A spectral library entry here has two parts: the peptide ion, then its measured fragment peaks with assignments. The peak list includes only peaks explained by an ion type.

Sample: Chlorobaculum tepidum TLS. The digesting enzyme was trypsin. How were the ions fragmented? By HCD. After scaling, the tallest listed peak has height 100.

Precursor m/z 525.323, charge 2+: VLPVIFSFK
185.1646/66 <a2>, 197.1282/47 <PV internal>, 213.1597/29 <b2>, 276.1707/8 <y2-H2O>, 294.1807/12 <y2>
310.2119/20 <b3>, 348.1928/7 <IFS internal>, 381.2135/19 <y3>, 419.2471/91 <y7(2+)>, 528.2807/40 <y4>
544.3133/8 <PVIFS internal>, 641.3658/87 <y5>, 740.4341/46 <y6>, 837.4863/100 <y7>
Confidence: very high, 99%

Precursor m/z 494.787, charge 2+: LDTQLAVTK
201.1233/65 <a2>, 229.1179/50 <b2>, 230.1496/17 <y2-H2O>, 248.1603/63 <y2>, 327.1302/18 <DTQ-H2O internal>
343.1977/18 <TQL internal>, 345.1394/16 <DTQ internal>, 347.2294/25 <y3>, 414.2339/21 <TQLA internal>, 418.2664/55 <y4>
429.2383/28 <y8-H2O(2+)>, 458.2236/15 <b4>, 531.3511/89 <y5>, 642.3810/16 <y6-NH3>, 659.4097/29 <y6>
760.4557/100 <y7>, 857.4714/38 <y8-H2O>, 875.4813/86 <y8>
Confidence: very high, 99%